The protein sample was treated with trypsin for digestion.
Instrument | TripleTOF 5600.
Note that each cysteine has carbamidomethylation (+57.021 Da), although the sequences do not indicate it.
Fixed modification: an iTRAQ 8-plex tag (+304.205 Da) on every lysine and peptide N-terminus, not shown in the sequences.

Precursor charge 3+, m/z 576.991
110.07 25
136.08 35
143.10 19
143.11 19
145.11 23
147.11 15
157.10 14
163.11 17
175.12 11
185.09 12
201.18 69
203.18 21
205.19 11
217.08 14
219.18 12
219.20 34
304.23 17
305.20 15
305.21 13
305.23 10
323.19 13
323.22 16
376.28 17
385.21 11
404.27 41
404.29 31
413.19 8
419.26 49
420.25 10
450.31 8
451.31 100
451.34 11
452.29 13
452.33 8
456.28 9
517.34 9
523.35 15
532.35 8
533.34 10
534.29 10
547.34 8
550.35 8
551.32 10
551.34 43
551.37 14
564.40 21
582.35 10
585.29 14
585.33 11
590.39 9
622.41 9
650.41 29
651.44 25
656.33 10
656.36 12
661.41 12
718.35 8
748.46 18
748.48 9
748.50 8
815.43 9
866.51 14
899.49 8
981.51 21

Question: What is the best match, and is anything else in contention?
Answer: VFVTDDPSIK
Chance of being right: 99%
Other contenders: none found

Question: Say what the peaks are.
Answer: y1 451.31 | b2 551.34 | b1 404.27 | b3 650.41 | y3 651.44 | y2 564.40 | b6 981.51 | a1 376.28 | a2 523.35 | whole tag 305.21 | b2-H2O 533.34 | y4 748.48 | a3 622.41

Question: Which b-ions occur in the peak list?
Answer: b1, b2, b3 and b6.

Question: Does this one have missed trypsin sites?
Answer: None present.

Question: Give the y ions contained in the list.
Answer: y1, y2, y3 and y4.

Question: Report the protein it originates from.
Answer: C2 domain-containing protein (Ahy_A02g010083, A0A445EJ13), residues 127 to 136 (shared; other genes: 2).